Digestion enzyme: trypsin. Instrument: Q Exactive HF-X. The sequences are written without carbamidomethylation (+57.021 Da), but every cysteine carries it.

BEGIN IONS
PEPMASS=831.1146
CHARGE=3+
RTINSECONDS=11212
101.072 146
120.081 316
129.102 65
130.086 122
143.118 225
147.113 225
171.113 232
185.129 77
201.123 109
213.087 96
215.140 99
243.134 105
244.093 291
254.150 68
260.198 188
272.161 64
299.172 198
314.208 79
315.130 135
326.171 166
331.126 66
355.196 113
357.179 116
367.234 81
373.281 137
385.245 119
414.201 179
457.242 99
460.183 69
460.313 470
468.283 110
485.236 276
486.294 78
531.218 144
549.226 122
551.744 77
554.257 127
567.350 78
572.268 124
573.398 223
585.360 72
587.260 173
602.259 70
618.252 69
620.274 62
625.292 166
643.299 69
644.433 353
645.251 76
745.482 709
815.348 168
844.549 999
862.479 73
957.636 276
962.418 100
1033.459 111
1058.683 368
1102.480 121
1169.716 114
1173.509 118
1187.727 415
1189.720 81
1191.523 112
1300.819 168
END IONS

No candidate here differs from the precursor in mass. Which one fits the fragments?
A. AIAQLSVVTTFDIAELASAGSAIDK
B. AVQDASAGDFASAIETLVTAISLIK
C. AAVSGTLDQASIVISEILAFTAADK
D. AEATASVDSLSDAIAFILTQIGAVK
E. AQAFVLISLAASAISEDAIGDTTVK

B, sequence AVQDASAGDFASAIETLVTAISLIK. In terms of matched b and y ions, the counts are 2 for A, 22 for B, 1 for C, 1 for D and 1 for E.

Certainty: very high
Annotated peaks: {"imm(Q)": 101.072, "imm(F)": 120.081, "y1-H2O": 129.102, "y1-NH3": 130.086, "a2": 143.118, "y1": 147.113, "b2": 171.113, "AI internal": 185.129, "VT internal": 201.123, "TL internal": 215.140, "IE internal": 243.134, "QD internal": 244.093, "SAI-H2O internal": 254.150, "y2": 260.198, "SAI internal": 272.161, "b3": 299.172, "y6-NH3++": 314.208, "QDA internal": 315.130, "SAGD internal": 331.126, "y3": 373.281, "LVTA internal": 385.245, "b4": 414.201, "a5": 457.242, "y4": 460.313, "b5": 485.236, "b6-H2O": 554.257, "b6": 572.268, "y5": 573.398, "y11-H2O++": 585.360, "b7-H2O": 625.292, "b7": 643.299, "y6": 644.433, "y7": 745.482, "b9": 815.348, "y8": 844.549, "y9": 957.636, "b10": 962.418, "b11": 1033.459, "y10": 1058.683, "b12-H2O": 1102.480, "y11-H2O": 1169.716, "b13-H2O": 1173.509, "y11": 1187.727, "b13": 1191.523, "y12": 1300.819}